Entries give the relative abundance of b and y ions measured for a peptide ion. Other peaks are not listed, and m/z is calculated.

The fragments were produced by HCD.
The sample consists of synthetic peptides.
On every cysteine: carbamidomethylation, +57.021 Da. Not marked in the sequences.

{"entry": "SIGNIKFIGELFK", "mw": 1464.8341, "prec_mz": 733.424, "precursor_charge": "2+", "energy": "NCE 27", "mz": [147.113,201.123,258.145,294.181,407.265,536.308,593.329,604.856,613.367,633.366,689.908,706.413,760.435,853.482,873.519,930.541,1059.583,1172.667,1208.704,1265.725,1319.736], "intensity": [9,13,19,11,8,5,32,19,12,100,6,16,6,50,10,2,3,6,4,34,4], "annotation": ["y1","b2","b3","y2","y3","y4","y5","y10^2","b6","y11^2","y12^2","y6","b7","y7","b8","b9","b10","b11","y10","y11","b12"]}

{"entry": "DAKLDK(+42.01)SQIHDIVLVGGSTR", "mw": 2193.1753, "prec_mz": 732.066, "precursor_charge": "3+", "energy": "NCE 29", "mz": [175.119,187.071,315.166,420.220,428.250,477.242,543.277,576.310,577.320,589.812,647.325,689.394,697.891,703.867,713.383,741.407,753.402,788.462,800.415,809.944,826.460,859.478,883.973,901.547,928.473,940.515,1004.563,1016.573,1041.557,1153.632,1266.716], "intensity": [9,9,11,14,30,74,14,64,45,25,100,84,5,45,11,17,45,66,3,13,27,9,55,35,15,95,15,47,18,28,4], "annotation": ["y1","b2","b3","y4","b4","y5","b5","y6","y11^2","b10^2","b11^2","y7","y13^2","b12^2","b6","y14^2","b13^2","y8","b7","b14^2","y15^2","b15^2","y16^2","y9","b8","y17^2","y18^2","y10","b9","y11","y12"]}

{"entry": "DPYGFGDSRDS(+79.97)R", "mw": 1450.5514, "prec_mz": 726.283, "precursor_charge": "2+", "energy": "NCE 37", "mz": [175.119,213.087,376.150,433.172,637.262,995.422], "intensity": [78,100,37,42,32,51], "annotation": ["y1","b2","b3","b4","b6","b9"]}

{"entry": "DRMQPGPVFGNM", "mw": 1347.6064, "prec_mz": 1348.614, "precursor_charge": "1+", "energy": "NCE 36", "mz": [264.101,272.135,321.123,403.176,468.191,531.234,628.287,664.312,685.309,721.334,782.361,818.387,881.430,946.445,1028.498,1077.486,1085.520,1199.563,1233.587], "intensity": [2,11,1,17,9,29,2,23,8,5,2,100,3,3,3,2,5,11,71], "annotation": ["y2","b2","y3","b3","y4","b4","b5","y6","b6","y7","b7","y8","b8","y9","b9","y10","b10","b11","y11"]}

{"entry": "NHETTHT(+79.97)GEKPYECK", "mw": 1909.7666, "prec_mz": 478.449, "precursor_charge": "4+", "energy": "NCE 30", "mz": [147.113,252.109,307.143,348.655,360.657,381.152,412.702,436.186,443.516,505.734,544.196,583.247,599.249,696.302], "intensity": [23,77,59,84,10,13,11,26,21,35,13,21,57,100], "annotation": ["y1","b2","y2","y5^2","b6^2","b3","y6^2","y3","y10^3","y8^2","b9^2","b5","y4","y5"]}

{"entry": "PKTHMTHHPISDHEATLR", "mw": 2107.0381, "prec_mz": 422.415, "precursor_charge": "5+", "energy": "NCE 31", "mz": [175.119,195.129,226.155,232.634,288.203,298.155,324.161,327.203,363.698,380.200,389.251,394.206,417.208,421.212,423.217,425.886,460.288,461.559,464.262,464.728,471.573,485.737,505.255,521.270,534.264,548.935,550.260,569.796,589.330,595.302,628.304,638.326,691.835,696.350,726.389,833.409,841.416,928.448,1041.532], "intensity": [40,4,11,9,16,4,2,2,31,38,51,7,24,7,24,7,100,11,4,58,4,22,4,33,2,4,13,42,53,4,2,7,13,2,13,9,4,18,4], "annotation": ["y1","y3^2","b2","b4^2","y2","b5^2","b8^3","b3","y6^2","y10^3","y3","b10^3","b7^2","y7^2","b11^3","y11^3","y4","b12^3","b4","y8^2","y12^3","b8^2","y13^3","y9^2","b9^2","y14^3","b14^3","y10^2","y5","b5","y16^3","y11^2","b12^2","b6","y6","b7","y7","y8","y9"]}

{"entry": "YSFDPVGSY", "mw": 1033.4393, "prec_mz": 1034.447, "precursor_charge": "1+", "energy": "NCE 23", "mz": [251.103,326.135,513.198,522.256,610.251,637.283,709.319,766.341,784.351,853.373,871.383], "intensity": [2,1,14,100,9,19,46,26,8,47,3], "annotation": ["b2","y3","b4","y5","b5","y6","b6","b7","y7","b8","y8"]}